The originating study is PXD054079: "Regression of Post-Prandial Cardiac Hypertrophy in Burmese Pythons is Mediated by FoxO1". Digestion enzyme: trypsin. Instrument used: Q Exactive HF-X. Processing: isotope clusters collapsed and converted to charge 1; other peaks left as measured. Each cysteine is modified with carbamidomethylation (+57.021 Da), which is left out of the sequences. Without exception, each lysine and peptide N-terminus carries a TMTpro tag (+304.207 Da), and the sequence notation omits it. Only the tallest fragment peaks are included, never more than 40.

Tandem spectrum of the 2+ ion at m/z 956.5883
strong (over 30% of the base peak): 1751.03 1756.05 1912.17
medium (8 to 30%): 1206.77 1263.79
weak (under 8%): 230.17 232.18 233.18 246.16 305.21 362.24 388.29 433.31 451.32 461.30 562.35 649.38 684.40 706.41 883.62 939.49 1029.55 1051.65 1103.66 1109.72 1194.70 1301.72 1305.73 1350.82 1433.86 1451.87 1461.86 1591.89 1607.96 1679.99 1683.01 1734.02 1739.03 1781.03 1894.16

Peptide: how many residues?
10 residues in total.

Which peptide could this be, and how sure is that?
{"GVTSGPPEKK": "very strong"}

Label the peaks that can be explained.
[(305.21, "intact tag"), (362.24, "b(1)"), (433.31, "a(2)"), (451.32, "y(1)"), (461.30, "b(2)"), (562.35, "b(3)"), (649.38, "b(4)"), (706.41, "b(5)"), (883.62, "y(2)"), (1029.55, "b(8)"), (1109.72, "y(4)"), (1206.77, "y(5)"), (1263.79, "y(6)"), (1350.82, "y(7)"), (1433.86, "y(8)-H2O"), (1451.87, "y(8)"), (1461.86, "b(9)"), (1912.17, "parent")]

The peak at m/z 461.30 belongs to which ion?
Ion: b(2). m/z: 461.30. Corresponds to the first 2 residues (GV), charge 1+.

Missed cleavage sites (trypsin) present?
The peptide has 1, after K9.

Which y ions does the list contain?
y1, y2, y4, y5, y6, y7 and y8.